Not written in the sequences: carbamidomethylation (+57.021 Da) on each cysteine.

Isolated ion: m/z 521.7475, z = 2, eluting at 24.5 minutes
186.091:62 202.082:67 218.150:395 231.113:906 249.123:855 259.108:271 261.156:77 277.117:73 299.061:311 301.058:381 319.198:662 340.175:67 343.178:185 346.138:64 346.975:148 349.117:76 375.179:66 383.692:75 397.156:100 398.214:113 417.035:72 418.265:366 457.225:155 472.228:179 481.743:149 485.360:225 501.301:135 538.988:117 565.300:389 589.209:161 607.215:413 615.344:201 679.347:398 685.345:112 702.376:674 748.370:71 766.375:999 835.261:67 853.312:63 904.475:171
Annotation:
218.150 → y2
319.198 → y3
418.265 → y4
565.300 → y5
679.347 → y6
340.175 → y6(2+)
766.375 → y7
383.692 → y7(2+)
457.225 → y8(2+)
277.117 → b2
501.301 → y5-CH4SO
615.344 → y6-CH4SO
702.376 → y7-CH4SO
748.370 → y7-H2O
375.179 → y7-NH3(2+)
259.108 → b2-H2O
346.138 → b3-H2O
607.215 → b5-H2O
249.123 → a2
202.082 → int SN
349.117 → int SNM(+15.99)
Best candidate: EFSNM(+15.99)VTAK, confident
Modifications: oxidation on M5
Precursor error: +0.3 ppm
Protein: Neuroserpin (SERPINI1, Q99574)
Taxon: Homo sapiens
Order not fixed by the main ion series: A8-K9

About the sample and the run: Sample: Homo sapiens. Sample conditions: material: exosomes (extracellular vesicles) from AML blasts; clinical group: acute myeloid leukemia; method: LC-MS/MS, Q Exactive. The protease used was trypsin. Acquired with HCD fragmentation.